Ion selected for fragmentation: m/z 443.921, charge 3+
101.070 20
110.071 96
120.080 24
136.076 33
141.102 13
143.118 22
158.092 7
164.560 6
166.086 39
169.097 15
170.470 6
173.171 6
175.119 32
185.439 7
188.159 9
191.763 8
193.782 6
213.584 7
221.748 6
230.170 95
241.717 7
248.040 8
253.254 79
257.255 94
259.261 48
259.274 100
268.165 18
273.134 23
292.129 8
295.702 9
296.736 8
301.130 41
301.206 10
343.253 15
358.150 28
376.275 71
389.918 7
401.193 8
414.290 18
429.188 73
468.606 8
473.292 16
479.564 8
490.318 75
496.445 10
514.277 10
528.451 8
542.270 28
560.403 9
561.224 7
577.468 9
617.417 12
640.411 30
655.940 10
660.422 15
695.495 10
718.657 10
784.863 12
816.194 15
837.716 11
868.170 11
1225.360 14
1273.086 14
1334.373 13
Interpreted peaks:
101.070: Q immonium
110.071: H immonium
136.076: Y immonium
230.170: intact tag
273.134: a2
292.129: internal YGA
301.130: b2
358.150: b3
376.275: y1
401.193: a4
429.188: b4
473.292: y2-NH3
490.318: y2
514.277: a5
542.270: b5
660.422: y4
Best candidate: HYGALQGLNK[+229.1629]
Estimated confidence: 0.99
Close rivals: none
Elemental formula: C57[13C]4H97N16[15N]O16; Monoisotopic mass: 1328.7404 Da; Explained intensity: 43%; Protein match: phosphoglycerate mutase (2,3-diphosphoglycerate-dependent) (MGAL_10B040287, A0A8B6FA55); Protein positions: 91-100; Measured neutral mass: 1328.741 Da; Residues whose order the peaks leave open: H1-Y2, G7-L8

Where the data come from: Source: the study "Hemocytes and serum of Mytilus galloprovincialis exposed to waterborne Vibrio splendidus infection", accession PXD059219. Source organism: Mytilus galloprovincialis. Sample details: run type: fraction series; material: hemocytes; tmt mix: 5 control and 5 Vibrio splendidus infected pools; fraction: high pH fraction 5. Protease used: trypsin. Mass spectrometer: LTQ Orbitrap Elite.